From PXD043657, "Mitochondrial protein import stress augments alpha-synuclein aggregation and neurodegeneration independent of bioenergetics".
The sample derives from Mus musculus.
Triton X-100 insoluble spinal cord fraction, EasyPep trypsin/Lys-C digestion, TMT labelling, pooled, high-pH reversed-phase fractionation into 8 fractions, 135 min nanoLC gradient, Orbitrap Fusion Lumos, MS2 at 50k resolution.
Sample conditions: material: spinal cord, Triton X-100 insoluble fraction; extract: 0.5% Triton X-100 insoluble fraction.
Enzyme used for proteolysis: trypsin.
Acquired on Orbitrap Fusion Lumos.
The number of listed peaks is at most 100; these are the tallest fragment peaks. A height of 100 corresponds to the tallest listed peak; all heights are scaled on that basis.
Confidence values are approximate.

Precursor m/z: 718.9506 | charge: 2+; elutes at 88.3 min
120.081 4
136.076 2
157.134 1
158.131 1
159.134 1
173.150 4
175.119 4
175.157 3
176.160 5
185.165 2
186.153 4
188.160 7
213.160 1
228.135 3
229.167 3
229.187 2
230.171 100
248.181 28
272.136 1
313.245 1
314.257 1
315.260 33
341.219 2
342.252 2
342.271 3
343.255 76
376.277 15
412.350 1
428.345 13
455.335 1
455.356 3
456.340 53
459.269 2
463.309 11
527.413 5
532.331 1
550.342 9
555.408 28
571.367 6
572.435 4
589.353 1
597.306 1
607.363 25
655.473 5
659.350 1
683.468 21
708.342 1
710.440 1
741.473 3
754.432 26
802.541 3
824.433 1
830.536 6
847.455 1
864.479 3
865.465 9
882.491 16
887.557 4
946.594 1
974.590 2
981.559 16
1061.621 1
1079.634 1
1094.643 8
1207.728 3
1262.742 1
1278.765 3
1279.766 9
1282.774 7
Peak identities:
- 376.277: y1
- 463.309: y2
- 550.342: y3
- 607.363: y4
- 754.432: y5
- 882.491: y6
- 981.559: y7
- 1094.643: y8
- 343.255: b1
- 456.340: b2
- 555.408: b3
- 683.468: b4
- 830.536: b5
- 887.557: b6
- 974.590: b7
- 1061.621: b8
- 532.331: y3-H2O
- 589.353: y4-H2O
- 864.479: y6-H2O
- 865.465: y6-NH3
- 315.260: a1
- 428.345: a2
- 527.413: a3
- 655.473: a4
- 802.541: a5
- 946.594: a7
- 710.440: p-NH3²⁺
- 185.165: IV-CO internal
- 213.160: IV internal
- 228.135: VQ internal
- 341.219: IVQ internal
- 120.081: imm(F)
- 230.171: intact tag
Potential peptides:
1. [+229.1629]-LIVQFGSSK[+229.1629] (confidence 99%)
Mass error: +4.3 ppm
Share of listed intensity explained: 80%
Backbone bonds with an ion: 8 of 8
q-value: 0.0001
Protein: Tryptophan--tRNA ligase, cytoplasmic (Wars1, P32921)
Neutral mass: 1435.887 Da